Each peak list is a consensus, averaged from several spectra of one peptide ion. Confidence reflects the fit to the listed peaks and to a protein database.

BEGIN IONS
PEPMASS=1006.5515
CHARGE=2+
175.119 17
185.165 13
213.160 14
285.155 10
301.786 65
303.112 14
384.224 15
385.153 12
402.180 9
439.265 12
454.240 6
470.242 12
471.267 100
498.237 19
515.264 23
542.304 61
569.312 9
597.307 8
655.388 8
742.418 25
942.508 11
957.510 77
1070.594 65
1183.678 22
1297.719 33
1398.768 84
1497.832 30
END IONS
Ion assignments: y1 +R at 175.119; y4 +PAQ at 471.267; y5 +A at 542.304; y6 +I at 655.388; y7 +S at 742.418; y9 +NT at 957.510; y10 +I at 1070.594; y11 +L at 1183.678; y12 +N at 1297.719; y13 +T at 1398.768; y14 +V at 1497.832; b2 +VL at 213.160; b4 +GN at 384.224; b5 +M at 515.264; b9 at 942.508; y4-NH3 at 454.240; b5-NH3 at 498.237; b6-NH3 at 597.307; a2 at 185.165; internal LGN at 285.155; internal GNM at 303.112; internal GNMV at 402.180
Candidate: VLGNMVTNLINTSIAPAQR
Confidence in the match: very strong, 99%
Alternatives: n/a
Elemental formula: C86H150N26O27S
Calculated mass: 2011.0884 Da
Share of listed intensity explained: 86%
Source protein: UPF0352 protein YejL (yejL, P0AD24)
Location: 36-54
Taxon: Escherichia coli
Stretches of unproven order: V1-L2, G3-N4, N11-T12, P16-Q18

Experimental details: Sampled organism(s): Escherichia coli. The fragments were produced by HCD.